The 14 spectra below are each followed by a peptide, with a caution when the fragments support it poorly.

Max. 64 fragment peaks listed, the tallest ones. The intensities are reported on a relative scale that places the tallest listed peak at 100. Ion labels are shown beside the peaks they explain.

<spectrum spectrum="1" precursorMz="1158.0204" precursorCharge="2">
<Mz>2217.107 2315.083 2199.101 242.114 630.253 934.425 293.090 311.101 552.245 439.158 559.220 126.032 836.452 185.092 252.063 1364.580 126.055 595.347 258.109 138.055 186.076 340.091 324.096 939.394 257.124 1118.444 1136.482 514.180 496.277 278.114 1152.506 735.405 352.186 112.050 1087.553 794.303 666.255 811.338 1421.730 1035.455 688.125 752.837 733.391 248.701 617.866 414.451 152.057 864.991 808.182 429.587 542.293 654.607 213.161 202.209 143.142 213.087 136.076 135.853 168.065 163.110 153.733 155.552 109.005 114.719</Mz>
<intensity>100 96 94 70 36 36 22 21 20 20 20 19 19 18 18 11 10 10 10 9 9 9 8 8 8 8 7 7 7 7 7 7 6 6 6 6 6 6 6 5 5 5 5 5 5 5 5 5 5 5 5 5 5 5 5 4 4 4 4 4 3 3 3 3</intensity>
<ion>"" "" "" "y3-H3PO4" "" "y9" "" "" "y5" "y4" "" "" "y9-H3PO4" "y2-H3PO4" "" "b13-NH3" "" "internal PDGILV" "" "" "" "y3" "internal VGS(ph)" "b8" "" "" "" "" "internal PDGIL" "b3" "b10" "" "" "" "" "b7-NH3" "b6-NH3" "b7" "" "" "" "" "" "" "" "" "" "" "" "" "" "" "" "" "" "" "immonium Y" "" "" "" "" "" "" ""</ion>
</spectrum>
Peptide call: GGYNYQQQNVAGTPDGILVGS(ph)P, probability 90%

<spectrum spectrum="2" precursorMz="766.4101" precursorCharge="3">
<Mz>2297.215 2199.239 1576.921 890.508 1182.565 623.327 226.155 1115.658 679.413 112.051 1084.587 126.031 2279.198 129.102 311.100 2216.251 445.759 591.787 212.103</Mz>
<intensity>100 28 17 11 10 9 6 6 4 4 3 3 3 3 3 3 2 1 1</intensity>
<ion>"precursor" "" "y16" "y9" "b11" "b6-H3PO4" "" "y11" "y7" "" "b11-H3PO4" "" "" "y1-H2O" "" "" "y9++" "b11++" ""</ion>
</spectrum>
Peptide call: NVSRPS(ph)PPPVAPKPNPPPVAAK, probability 45% / NVS(ph)RPSPPPVAPKPNPPPVAAK, probability 10% / something else, probability 45%

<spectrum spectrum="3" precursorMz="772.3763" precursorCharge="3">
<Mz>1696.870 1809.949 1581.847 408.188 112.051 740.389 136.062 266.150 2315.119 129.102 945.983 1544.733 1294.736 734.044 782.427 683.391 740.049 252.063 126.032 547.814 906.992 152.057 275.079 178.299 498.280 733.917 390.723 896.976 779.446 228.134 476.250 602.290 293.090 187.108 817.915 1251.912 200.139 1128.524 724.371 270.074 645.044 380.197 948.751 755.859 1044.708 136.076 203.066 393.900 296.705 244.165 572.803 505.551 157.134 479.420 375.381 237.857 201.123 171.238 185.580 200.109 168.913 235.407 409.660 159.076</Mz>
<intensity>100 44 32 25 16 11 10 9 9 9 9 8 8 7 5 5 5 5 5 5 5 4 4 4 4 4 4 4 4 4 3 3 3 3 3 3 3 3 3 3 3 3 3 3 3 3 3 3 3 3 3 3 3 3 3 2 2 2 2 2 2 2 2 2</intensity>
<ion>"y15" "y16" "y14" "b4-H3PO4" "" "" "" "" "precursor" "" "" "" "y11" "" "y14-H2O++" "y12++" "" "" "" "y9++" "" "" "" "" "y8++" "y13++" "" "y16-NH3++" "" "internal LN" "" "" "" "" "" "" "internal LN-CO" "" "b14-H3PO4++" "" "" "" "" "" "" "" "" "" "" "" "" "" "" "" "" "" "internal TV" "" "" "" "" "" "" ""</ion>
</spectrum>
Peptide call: (pyro)-QS(ph)LNLDDTATVVKPNRNPNR, probability 90%

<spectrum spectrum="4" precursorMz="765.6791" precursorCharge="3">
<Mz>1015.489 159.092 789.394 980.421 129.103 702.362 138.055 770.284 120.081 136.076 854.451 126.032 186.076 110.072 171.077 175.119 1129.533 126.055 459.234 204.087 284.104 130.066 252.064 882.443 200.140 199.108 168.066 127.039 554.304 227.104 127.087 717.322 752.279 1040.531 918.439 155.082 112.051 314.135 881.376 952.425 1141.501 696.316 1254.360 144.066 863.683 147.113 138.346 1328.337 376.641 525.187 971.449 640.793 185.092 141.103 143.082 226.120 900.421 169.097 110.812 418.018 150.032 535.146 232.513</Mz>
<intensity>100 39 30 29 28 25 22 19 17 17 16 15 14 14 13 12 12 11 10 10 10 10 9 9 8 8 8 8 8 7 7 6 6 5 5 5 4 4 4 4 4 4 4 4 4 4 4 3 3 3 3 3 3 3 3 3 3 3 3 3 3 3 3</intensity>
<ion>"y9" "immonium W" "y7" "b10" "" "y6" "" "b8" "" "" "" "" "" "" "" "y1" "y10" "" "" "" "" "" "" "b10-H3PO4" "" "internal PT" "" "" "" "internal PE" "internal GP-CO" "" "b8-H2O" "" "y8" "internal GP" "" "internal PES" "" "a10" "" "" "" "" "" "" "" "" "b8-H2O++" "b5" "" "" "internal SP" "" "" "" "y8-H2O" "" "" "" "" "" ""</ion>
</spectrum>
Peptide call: RSS(ph)GGSTGPLWNPESPTMTPR, probability 35% / RS(ph)SGGSTGPLWNPESPTMTPR, probability 35% / RSSGGS(ph)TGPLWNPESPTMTPR, probability 15% / something else, probability 15%

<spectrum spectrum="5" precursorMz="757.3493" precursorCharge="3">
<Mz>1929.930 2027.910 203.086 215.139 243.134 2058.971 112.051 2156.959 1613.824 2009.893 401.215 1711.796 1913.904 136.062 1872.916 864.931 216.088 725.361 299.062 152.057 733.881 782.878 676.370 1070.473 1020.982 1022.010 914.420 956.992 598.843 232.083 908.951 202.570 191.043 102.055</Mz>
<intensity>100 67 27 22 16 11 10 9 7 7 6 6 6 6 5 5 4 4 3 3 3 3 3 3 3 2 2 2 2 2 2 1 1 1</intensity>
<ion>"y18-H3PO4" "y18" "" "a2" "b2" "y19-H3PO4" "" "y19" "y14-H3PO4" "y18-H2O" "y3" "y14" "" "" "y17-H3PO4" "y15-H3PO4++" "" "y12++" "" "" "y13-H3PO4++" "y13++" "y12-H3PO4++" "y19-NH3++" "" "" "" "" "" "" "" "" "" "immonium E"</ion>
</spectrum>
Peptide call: LEGGSDFDLSILDRSPS(ph)PER, probability 45% / LEGGSDFDLSILDRS(ph)PSPER, probability 40% / LEGGSDFDLS(ph)ILDRSPSPER, probability 5%

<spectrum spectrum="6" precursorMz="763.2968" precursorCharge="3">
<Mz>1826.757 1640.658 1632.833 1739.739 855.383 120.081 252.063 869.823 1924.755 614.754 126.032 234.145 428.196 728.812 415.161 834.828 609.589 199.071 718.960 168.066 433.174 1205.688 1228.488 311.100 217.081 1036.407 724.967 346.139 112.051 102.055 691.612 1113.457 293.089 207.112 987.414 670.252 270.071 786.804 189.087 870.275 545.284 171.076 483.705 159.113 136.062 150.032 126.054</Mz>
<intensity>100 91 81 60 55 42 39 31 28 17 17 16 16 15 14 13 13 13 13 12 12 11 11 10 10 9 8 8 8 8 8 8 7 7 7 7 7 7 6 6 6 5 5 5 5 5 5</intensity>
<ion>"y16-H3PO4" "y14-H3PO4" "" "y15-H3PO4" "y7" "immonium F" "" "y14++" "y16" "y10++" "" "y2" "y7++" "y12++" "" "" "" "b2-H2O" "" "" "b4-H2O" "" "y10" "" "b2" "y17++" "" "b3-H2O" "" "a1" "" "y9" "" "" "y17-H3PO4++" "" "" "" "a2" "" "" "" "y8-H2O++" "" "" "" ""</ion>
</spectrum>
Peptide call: ESFSVS(ph)DVEDEEPEHEESK, probability 95%

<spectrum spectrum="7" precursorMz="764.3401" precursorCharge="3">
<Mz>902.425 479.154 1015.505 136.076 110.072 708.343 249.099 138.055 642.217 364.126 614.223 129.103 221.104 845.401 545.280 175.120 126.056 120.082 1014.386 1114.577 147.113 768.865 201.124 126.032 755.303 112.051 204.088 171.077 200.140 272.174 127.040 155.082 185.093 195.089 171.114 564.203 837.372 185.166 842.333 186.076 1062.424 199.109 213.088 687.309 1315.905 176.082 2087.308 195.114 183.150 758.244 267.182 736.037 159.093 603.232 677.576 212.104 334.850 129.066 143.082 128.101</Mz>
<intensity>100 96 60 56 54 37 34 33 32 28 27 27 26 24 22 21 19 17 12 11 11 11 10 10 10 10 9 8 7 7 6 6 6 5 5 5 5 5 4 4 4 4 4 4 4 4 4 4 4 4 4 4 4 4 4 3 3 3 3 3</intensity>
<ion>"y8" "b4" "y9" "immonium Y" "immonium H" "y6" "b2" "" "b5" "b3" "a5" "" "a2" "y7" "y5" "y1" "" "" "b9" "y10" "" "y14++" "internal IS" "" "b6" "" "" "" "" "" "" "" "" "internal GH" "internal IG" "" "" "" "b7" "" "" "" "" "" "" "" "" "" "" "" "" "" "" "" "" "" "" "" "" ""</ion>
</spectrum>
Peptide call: (pyro)-QHDDYISDGYVIGHYANNAR, probability 99%

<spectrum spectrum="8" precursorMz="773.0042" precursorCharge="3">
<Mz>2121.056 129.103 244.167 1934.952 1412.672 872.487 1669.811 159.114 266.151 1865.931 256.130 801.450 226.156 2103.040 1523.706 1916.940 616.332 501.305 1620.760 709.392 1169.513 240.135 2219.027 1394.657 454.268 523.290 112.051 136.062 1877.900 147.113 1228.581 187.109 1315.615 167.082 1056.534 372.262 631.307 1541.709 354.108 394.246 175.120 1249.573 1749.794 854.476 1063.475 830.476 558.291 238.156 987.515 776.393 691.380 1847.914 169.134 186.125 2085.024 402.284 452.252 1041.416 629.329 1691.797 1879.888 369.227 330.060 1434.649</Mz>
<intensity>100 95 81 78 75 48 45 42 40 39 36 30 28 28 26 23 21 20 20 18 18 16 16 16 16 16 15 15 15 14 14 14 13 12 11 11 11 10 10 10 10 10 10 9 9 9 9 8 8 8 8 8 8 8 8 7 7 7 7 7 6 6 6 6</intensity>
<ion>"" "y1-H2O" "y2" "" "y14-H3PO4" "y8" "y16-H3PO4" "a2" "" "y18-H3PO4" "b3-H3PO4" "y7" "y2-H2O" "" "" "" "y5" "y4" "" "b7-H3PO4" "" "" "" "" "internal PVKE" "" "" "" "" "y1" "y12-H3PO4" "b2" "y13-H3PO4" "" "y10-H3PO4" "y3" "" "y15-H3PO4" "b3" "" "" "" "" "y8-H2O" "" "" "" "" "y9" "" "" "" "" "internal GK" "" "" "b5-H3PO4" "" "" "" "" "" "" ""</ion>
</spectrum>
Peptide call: SVS(ph)PVKEPSGDS(ph)DAGKDEKPK, probability 90% / SVS(ph)PVKEPS(ph)GDSDAGKDEKPK, probability 5%

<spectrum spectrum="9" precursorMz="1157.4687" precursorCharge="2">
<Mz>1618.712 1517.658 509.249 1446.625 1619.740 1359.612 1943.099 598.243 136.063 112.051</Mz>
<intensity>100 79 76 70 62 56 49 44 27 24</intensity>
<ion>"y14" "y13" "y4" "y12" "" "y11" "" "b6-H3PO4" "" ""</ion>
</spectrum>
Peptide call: GS(ph)DENLTASSDSFWEVGNYR, probability 90%

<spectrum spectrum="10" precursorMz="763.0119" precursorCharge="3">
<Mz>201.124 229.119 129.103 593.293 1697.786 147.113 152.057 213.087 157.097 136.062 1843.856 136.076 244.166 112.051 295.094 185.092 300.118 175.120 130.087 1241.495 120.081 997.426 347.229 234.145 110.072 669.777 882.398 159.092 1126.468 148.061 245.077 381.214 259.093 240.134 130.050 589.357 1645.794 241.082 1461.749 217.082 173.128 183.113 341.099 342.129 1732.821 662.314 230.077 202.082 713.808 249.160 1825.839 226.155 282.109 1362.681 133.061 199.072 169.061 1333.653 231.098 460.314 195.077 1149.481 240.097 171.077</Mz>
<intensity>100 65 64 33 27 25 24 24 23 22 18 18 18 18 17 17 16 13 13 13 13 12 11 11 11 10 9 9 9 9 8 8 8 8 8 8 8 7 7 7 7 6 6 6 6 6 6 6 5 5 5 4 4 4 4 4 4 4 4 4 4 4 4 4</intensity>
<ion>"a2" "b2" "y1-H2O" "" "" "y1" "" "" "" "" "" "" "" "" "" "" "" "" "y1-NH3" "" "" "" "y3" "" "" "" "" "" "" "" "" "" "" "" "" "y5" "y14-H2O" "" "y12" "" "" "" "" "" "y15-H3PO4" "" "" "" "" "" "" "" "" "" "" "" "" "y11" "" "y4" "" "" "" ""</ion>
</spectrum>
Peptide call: DLVES(ph)SDKDENEEKELSLK, probability 45% / DLVESS(ph)DKDENEEKELSLK, probability 45%

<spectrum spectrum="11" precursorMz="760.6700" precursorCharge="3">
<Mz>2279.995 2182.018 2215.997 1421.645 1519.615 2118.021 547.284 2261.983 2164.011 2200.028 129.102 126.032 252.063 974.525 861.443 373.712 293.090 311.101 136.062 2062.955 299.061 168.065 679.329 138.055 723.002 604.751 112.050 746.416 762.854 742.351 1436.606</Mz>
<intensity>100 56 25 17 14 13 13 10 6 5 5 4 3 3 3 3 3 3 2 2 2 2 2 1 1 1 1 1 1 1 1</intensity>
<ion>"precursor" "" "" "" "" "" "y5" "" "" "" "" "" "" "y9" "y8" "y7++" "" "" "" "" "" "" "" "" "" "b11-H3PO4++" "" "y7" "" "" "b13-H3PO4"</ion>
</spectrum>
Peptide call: FASRQSGM(ox)ES(ph)ELDAKPTSSR, probability 20% / FASRQS(ph)GM(ox)ESELDAKPTSSR, probability 20% / FAS(ph)RQSGM(ox)ESELDAKPTSSR, probability 20% / something else, probability 40%

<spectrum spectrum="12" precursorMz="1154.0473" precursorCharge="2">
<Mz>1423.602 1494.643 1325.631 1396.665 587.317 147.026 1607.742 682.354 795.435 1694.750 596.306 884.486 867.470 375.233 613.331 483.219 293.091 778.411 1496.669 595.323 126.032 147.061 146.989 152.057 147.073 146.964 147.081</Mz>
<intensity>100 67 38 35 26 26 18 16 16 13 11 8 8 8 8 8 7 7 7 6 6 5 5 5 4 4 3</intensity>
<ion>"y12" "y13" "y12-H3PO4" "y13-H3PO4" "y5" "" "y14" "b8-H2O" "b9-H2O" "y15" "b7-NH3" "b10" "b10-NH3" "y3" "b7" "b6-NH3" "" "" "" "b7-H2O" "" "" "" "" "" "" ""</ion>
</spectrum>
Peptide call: AASVGNLSIAPENIESS(ph)PDLSR, probability 75% / AASVGNLSIAPENIES(ph)SPDLSR, probability 15%

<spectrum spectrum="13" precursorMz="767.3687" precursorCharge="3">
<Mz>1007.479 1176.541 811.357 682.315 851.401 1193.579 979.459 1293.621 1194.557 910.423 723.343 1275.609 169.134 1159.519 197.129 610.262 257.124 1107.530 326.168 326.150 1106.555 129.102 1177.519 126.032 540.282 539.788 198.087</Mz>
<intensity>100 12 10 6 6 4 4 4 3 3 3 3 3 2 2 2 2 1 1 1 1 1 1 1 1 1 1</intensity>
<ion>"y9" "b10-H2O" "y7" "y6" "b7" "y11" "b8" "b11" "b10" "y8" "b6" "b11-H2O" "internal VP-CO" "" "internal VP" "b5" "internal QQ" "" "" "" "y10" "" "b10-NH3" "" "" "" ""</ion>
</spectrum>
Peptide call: KTS(ph)VNLQQQSVPVEGESYAR, probability 60% / KT(ph)SVNLQQQSVPVEGESYAR, probability 35%

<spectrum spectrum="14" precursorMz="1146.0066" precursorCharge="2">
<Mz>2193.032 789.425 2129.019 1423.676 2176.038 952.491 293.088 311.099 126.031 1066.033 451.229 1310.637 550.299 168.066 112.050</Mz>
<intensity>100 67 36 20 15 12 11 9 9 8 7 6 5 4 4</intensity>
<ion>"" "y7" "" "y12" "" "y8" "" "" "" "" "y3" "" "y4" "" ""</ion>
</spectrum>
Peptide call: T(ph)PSGM(ox)ANLNDELYPAAVFER, probability 70% / TPS(ph)GM(ox)ANLNDELYPAAVFER, probability 20%

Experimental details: Source species: Exaiptasia diaphana. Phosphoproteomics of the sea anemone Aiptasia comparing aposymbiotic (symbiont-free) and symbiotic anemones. Proteins were subjected to digestion with trypsin. Fragments with a clear isotope pattern were recalculated as singly charged ions.